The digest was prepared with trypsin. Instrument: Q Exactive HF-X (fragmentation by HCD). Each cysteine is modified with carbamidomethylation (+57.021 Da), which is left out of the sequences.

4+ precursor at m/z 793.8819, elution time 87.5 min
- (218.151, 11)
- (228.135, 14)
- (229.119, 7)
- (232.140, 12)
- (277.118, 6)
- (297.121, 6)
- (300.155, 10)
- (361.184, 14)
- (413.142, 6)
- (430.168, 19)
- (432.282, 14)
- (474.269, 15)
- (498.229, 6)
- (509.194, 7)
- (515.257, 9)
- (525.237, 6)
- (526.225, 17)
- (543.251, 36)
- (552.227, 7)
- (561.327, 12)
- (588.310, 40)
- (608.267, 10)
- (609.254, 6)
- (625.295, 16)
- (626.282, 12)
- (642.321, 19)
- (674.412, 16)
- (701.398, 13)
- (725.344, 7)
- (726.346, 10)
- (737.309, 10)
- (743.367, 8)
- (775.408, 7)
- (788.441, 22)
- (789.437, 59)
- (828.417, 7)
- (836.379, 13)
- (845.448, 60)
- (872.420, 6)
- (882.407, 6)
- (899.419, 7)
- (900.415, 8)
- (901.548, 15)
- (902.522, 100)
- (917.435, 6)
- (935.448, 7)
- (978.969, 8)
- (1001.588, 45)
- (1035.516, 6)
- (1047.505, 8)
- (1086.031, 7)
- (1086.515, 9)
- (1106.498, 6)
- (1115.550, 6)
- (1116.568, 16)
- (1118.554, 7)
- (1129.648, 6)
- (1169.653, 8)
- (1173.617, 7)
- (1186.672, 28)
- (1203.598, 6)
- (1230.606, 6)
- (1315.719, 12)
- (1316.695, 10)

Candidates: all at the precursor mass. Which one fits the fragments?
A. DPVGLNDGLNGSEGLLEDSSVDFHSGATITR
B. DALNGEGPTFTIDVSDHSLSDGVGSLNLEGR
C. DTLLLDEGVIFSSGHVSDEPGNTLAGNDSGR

B fits best. How many b and y ions match? 3 for A, 15 for B and 1 for C.

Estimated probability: 99%
Explained peaks: y2 at 232.14 | b3 at 300.16 | y3 at 361.18 | y4 at 474.27 | y5 at 588.31 | y6 at 701.40 | b8-NH3 at 737.31 | y7 at 788.44 | y16++ at 828.42 | y8 at 845.45 | y19++ at 978.97 | y20++ at 1035.52 | y21++ at 1086.03 | b22-NH3++ at 1106.50 | y11 at 1116.57 | y12 at 1203.60 | y13 at 1316.70